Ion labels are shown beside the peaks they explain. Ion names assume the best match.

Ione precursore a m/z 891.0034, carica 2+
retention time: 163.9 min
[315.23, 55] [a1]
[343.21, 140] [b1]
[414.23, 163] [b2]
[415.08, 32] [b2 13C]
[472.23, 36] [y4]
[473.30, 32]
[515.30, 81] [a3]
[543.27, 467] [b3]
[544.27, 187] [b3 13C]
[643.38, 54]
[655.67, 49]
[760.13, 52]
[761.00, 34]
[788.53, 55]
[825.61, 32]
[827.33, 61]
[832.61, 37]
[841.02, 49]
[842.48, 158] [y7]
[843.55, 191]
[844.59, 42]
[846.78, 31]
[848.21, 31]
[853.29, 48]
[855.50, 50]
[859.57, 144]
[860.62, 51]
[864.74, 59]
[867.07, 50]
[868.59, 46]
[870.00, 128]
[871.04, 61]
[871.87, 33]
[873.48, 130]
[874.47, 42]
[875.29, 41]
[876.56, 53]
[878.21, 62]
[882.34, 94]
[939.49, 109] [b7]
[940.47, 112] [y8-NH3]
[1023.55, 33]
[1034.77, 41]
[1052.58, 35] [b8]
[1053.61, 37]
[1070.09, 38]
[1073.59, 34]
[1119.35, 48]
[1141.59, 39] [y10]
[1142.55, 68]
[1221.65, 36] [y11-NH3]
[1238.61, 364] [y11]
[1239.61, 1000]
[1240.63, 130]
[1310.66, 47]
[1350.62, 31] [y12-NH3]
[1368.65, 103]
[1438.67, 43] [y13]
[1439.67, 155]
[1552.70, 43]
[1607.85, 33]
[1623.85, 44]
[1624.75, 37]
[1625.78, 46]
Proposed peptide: [+229.1629]-LAEPPSDIQEIALR [0.99]
PTMs: a TMT 6/10/11-plex tag on the N-terminus | Formula: C76[13C]4H134N19[15N]O25 | Calculated monoisotopic mass: 1779.9934 Da | Error: -0.6 ppm | Cleavages seen: 7 of 13 | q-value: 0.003 | From protein: Nesprin-2 (Syne2, Q6ZWQ0) | Protein positions: 6564-6577 | Taxon: Mus musculus | Residues the ladder does not order: P5-D7, Q9-E10, I11-R14

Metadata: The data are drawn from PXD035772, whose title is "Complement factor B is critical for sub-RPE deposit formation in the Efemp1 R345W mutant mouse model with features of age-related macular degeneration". Organism of origin: Mus musculus. The proteins underwent trypsin digestion. Measured on Orbitrap Fusion Lumos (CID). The fragment scans are low resolution (about ±0.5 m/z).